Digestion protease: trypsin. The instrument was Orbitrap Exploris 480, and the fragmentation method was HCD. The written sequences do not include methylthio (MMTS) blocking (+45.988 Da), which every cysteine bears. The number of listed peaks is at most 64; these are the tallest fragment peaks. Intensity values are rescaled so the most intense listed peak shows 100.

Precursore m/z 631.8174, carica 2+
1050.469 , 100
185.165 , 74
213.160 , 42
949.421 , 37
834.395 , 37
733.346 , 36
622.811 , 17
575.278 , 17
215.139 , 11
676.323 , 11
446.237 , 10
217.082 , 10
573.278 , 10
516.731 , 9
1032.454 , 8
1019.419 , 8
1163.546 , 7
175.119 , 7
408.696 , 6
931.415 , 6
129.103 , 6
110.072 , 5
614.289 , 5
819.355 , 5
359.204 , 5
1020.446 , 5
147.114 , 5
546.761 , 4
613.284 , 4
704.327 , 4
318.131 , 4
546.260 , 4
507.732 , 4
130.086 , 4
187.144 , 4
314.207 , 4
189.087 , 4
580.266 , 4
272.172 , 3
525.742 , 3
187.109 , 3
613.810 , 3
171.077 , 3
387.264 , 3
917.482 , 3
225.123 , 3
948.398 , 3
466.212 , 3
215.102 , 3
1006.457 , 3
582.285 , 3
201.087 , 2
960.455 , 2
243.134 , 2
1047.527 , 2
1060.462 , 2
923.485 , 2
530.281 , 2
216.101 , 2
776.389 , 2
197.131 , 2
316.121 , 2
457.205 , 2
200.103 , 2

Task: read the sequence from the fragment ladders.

The precursor ion (m/z 631.8174, charge 2+) has a neutral mass of 1261.620 Da.

Here is the y series, read from the C-terminus and starting from water plus a proton (19.018):
y1 175.119: +156.101 = R
y2 272.172: +97.053 = P
y3 359.204: +87.032 = S
y4 446.237: +87.033 = S
y5 575.278: +129.041 = E
y6 676.323: +101.045 = T
y7 733.346: +57.023 = G
y8 834.395: +101.049 = T
y9 949.421: +115.026 = D
y10 1050.469: +101.048 = T
y11 1163.546: +113.077 = L/I
Gap from the last y ion to MH+: 99.08 = V

b series | from N-terminus | start H+ (1.007):
b2 213.160: +212.153 = tentatively L/I + V, order unknown
b3 314.207: +101.047 = T
b5 530.281: +216.074 = tentatively D + T, or E + S, order unknown

Sequence matched: VLTDTGTESSPR (theoretical mass 1261.615 Da). Telling L from I takes more than these masses.

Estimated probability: 0.99
Peak annotations:
175.119  y1
185.165  a2
187.144  LT-CO internal
189.087  TD-CO internal
213.160  b2
215.139  LT internal
217.082  TD internal
272.172  y2
314.207  b3
318.131  TDT internal
359.204  y3
408.696  y8-H2O++
446.237  y4
466.212  y9-H2O++
516.731  y10-H2O++
525.742  y10++
530.281  b5
573.278  y11-H2O++
575.278  y5
582.285  y11++
622.811  precursor-H2O++
676.323  y6
733.346  y7
834.395  y8
931.415  y9-H2O
949.421  y9
1032.454  y10-H2O
1050.469  y10
1163.546  y11